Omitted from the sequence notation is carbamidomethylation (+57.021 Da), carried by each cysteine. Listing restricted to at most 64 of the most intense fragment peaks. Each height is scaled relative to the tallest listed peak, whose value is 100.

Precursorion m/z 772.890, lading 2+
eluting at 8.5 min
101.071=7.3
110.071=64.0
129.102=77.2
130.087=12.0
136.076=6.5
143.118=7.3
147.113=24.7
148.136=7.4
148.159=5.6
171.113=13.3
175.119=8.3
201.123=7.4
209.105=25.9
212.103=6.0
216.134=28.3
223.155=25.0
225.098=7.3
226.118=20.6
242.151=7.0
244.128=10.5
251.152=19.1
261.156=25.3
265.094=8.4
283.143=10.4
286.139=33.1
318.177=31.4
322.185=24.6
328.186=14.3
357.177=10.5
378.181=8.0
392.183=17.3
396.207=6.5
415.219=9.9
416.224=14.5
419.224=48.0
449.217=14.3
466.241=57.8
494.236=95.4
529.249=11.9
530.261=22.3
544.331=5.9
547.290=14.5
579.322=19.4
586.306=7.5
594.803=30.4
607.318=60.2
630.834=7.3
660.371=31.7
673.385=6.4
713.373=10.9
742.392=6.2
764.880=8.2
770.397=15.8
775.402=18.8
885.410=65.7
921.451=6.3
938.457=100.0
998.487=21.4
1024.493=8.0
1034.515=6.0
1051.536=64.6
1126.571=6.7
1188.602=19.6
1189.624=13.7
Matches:
#1 GDIAHIYDIQTGNK, probability 0.98
PTMs: none
Formula: C67H105N19O23
Theoretical neutral mass: 1543.7631 Da
Share of listed intensity explained: 78%
Bonds covered: 11 of 13
Observed mass: 1543.765 Da
Residues the ladder does not order: G1-I3
Matched peaks: 101.071 imm(Q); 110.071 imm(H); 129.102 y1-H2O; 130.087 y1-NH3; 136.076 imm(Y); 147.113 y1; 209.105 internal-AH; 223.155 internal-HI-CO; 242.151 internal-IQ; 244.128 y2-NH3; 251.152 internal-HI; 261.156 y2; 286.139 b3; 318.177 y3; 357.177 b4; 392.183 internal-IYD; 419.224 y4; 466.241 a5; 494.236 b5; 530.261 y5-NH3; 547.290 y5; 579.322 a6; 594.803 y10^2+; 607.318 b6; 660.371 y6; 742.392 a7; 770.397 b7; 775.402 y7; 885.410 b8; 938.457 y8; 998.487 b9; 1034.515 y9-NH3; 1051.536 y9; 1126.571 b10; 1188.602 y10

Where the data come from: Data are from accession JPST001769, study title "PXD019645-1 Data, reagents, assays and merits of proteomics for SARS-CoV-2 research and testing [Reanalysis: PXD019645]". Protein cleavage by trypsin. Spectra were acquired on Orbitrap Fusion Lumos.